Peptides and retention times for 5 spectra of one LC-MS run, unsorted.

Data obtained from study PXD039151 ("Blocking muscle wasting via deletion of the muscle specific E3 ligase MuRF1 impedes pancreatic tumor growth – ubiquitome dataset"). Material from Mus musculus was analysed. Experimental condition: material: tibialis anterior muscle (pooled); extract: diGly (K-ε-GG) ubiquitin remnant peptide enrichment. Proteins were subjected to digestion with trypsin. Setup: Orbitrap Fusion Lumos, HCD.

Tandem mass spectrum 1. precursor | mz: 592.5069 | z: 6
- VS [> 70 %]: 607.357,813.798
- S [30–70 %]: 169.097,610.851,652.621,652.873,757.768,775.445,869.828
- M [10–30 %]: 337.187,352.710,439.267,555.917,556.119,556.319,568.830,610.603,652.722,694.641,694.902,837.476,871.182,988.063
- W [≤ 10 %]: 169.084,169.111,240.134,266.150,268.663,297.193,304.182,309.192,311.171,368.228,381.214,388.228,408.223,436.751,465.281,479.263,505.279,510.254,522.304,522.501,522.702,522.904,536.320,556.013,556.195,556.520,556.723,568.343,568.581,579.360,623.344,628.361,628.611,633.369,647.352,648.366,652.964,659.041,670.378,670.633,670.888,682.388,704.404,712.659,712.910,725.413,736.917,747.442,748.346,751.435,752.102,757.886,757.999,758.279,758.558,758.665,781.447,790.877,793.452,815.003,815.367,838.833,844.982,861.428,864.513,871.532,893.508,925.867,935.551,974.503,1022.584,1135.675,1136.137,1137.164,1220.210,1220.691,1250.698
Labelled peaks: 381.21 (y3 +FSK); 510.25 (y4 +E); 623.34 (y5 +I); 751.44 (y6 +K); 864.51 (y7 +I); 935.55 (y8 +A); 1022.58 (y9 +S); 1135.68 (y10 +L); 568.34 (y10^2); 1250.70 (y11 +D); 682.39 (y12^2 +I); 988.06 (y17^2); 659.04 (y17^3); 725.41 (y19^3 +AK); 1136.14 (y20^2 +P); 757.77 (y20^3); 781.45 (y21^3 +A); 1220.21 (y22^2 +P); 813.80 (y22^3); 837.48 (y23^3 +A); 869.83 (y24^3 +P); 893.51 (y25^3 +A); 925.87 (y26^3 +P); 297.19 (b3 +KPA); 368.23 (b4 +A); 439.27 (b5 +A); 536.32 (b6 +P); 268.66 (b6^2); 607.36 (b7 +A); 304.18 (b7^2); 704.40 (b8 +P); 352.71 (b8^2); 775.45 (b9 +A); 388.23 (b9^2); 436.75 (b10^2 +P); 556.32 (b13^2 +APA); 579.36 (a7); 169.10 (internal PA); 240.13 (internal PAA); 266.15 (internal PAP); 311.17 (internal PAAA); 337.19 (internal APAP); 408.22 (internal PAAAP); 465.28 (internal PAPAK); 479.26 (internal PAAAPA); 505.28 (internal PAPAPA)
Call: KPAAAPAPAPAPAPAPAKPKEEKIDLSAIKIEFSK (prob. 0.98)
Elution time: 51.5 minutes

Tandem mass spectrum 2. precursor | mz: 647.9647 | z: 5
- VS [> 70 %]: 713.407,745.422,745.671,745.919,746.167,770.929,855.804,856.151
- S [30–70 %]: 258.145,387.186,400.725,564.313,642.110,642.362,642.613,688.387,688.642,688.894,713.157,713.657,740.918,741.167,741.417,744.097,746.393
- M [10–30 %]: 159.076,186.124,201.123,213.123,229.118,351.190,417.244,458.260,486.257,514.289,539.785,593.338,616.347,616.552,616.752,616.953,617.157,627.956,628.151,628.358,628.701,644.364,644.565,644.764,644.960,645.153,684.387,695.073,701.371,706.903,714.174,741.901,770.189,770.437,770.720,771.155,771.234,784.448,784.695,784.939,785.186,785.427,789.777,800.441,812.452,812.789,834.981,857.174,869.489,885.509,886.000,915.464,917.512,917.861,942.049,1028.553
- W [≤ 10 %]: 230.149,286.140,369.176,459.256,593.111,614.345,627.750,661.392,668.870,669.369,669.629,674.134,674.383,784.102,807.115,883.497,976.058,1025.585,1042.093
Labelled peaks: 417.24 (y5); 564.31 (y6 +F); 701.37 (y7 +H); 351.19 (y7^2); 800.44 (y8 +V); 400.73 (y8^2); 915.46 (y9 +D); 1028.55 (y10 +L); 614.35 (y12^2 +AK); 706.90 (y14^2 +GK); 770.93 (y16^2 +GA); 514.29 (y16^3); 834.98 (y17^2 +K); 885.51 (y18^2 +T); 942.05 (y19^2 +L); 628.36 (y19^3); 661.39 (y20^3 +V); 1042.09 (y21^2 +T); 695.07 (y21^3); 744.10 (y22^3 +F); 789.78 (y23^3 +H); 855.80 (y25^3 +PT); 917.51 (y27^3 +GK); 616.35 (y30^5 +VEV); 627.75 (y31^5 +G); 159.08 (b2 +TG); 258.15 (b3 +V); 387.19 (b4 +E); 486.26 (b5 +V); 812.79 (b24^3); 201.12 (y2-17); 369.18 (b4-18); 230.15 (a3); 458.26 (a5); 644.36 (precursor-18^5); 644.57 (precursor-17^5); 286.14 (internal GVE); 616.55 (y30^5 13C); 616.75 (y30^5 13C2); 616.95 (y30^5 13C3); 627.96 (y31^5 13C); 628.15 (y31^5 13C2); 644.76 (precursor-17^5 13C); 644.96 (precursor-17^5 13C2)
Call: TGVEVGKPTHFTVLTKGAGKAKLDVHFAGAAK (prob. 0.99)
Elution time: 44.4 minutes

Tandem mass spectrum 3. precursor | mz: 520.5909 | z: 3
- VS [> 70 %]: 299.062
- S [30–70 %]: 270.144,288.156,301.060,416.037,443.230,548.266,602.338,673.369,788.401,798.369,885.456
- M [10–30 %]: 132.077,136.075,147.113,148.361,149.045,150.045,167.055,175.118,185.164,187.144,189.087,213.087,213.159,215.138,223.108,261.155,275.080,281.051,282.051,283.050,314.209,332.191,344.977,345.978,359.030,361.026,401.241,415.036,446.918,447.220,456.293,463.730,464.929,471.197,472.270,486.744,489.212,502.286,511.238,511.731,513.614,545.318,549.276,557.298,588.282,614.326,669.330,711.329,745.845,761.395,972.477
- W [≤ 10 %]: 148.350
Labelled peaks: 175.12 (y1 +R); 545.32 (y4 +GAK[+114.0429]); 602.34 (y5 +G); 673.37 (y6 +A); 788.40 (y7 +D); 885.46 (y8 +P); 443.23 (y8^2); 972.48 (y9 +S); 486.74 (y9^2); 275.08 (b2 +NC[+57.0215]); 489.21 (b4 +TI); 588.28 (b5 +V); 471.20 (b4-18); 314.21 (internal TIV); 401.24 (internal TIVS)
Call: NC[+57.0215]TIVSPDAGGAK[+114.0429]R (prob. 0.99)
Probable second peptide in the scan: KTGQAAGFSYTDANK (3+), giving 147.11 (y1); 261.16 (y2); 332.19 (y3); 447.22 (y4); 548.27 (y5); 614.33 (b7); 711.33 (y6); 761.40 (b8)
Elution time: 26.7 minutes

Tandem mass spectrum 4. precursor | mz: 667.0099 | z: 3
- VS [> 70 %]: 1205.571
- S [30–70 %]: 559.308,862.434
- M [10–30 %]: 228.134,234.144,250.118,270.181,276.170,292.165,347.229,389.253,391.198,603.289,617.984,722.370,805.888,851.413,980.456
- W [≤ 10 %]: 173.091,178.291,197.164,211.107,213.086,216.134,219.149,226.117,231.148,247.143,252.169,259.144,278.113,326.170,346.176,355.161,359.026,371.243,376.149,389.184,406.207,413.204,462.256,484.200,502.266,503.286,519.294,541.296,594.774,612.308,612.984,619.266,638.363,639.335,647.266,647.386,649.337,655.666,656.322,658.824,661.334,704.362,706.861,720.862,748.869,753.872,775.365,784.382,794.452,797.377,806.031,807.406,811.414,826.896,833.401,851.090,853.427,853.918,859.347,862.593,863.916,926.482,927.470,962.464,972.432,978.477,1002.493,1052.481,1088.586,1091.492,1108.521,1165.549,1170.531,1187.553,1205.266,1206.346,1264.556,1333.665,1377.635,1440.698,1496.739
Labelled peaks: 234.14 (y2 +SK); 347.23 (y3 +L); 462.26 (y4 +D); 559.31 (y5 +P); 722.37 (y6 +Y); 851.41 (y7 +E); 980.46 (y8 +E); 1108.52 (y9 +Q); 1205.57 (y10 +P); 603.29 (y10^2); 1333.67 (y11 +K); 1496.74 (y12 +Y); 748.87 (y12^2); 805.89 (y13^2 +N); 862.43 (y14^2 +L); 926.48 (y15^2 +K); 617.98 (y15^3); 276.17 (b2 +FK); 389.25 (b3 +L); 794.45 (b6 +NYK); 639.34 (b10^2); 1440.70 (b11 +Y); 720.86 (b11^2); 826.90 (b13^2 +PD); 216.13 (y2-18); 541.30 (y5-18); 704.36 (y6-18); 833.40 (y7-18); 1091.49 (y9-17); 1187.55 (y10-18); 594.77 (y10-17^2); 658.82 (y11-17^2); 797.38 (y13-17^2); 853.43 (y14-18^2); 853.92 (y14-17^2); 259.14 (b2-17); 371.24 (b3-18); 649.34 (b5-17); 661.33 (precursor-17^3); 213.09 (internal PD); 226.12 (internal PQ); 228.13 (internal LN); 250.12 (internal NY-28); 278.11 (internal NY); 292.17 (internal YK); 326.17 (internal PDL); 355.16 (internal PQE); 376.15 (internal YPD); 391.20 (internal LNY); 406.21 (internal NYK); 413.20 (internal PDLS); 519.29 (internal KLNY); 647.27 (internal PQEEY)
Call: FKLNYKPQEEYPDLSK (prob. 0.99)
Elution time: 43.8 minutes

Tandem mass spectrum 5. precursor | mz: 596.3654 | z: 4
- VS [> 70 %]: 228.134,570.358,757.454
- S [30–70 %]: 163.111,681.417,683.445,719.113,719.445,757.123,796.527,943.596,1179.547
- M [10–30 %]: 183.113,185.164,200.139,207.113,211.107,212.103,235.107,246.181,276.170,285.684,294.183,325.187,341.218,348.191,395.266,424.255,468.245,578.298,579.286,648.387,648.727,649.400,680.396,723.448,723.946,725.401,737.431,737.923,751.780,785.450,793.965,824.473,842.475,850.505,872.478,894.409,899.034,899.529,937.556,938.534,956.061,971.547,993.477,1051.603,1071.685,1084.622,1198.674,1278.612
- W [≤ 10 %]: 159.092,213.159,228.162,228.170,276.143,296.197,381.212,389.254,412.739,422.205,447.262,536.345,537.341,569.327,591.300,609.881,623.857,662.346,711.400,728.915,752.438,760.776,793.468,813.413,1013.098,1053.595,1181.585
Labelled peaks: 246.18 (y2 +VK); 570.36 (y5 +PNI); 285.68 (y5^2); 683.45 (y6 +I); 796.53 (y7 +I); 943.60 (y8 +F); 1071.69 (y9 +K); 536.35 (y9^2); 609.88 (y10^2 +F); 723.45 (y12^2 +NI); 648.39 (y16^3); 681.42 (y17^3 +V); 719.11 (y18^3 +L); 757.12 (y19^3 +N); 228.13 (b2 +LN); 341.22 (b3 +L); 937.56 (b8); 1051.60 (b9 +N); 793.97 (b13^2); 850.51 (b14^2 +I); 228.17 (y2-18); 899.53 (y15-17^2); 1013.10 (y17-17^2); 211.11 (b2-17); 785.45 (b13-17^2); 200.14 (a2); 185.16 (internal LV-28); 212.10 (internal PN); 213.16 (internal LV); 276.17 (internal FK); 325.19 (internal IPN); 389.25 (internal IFK); 424.26 (internal PNIV); 648.73 (y16^3 13C); 719.45 (y18^3 13C); 723.95 (y12^2 13C); 757.45 (y19^3 13C)
Call: LNLVQRNVNIFKFIIPNIVK (prob. 0.99)
Elution time: 78.4 minutes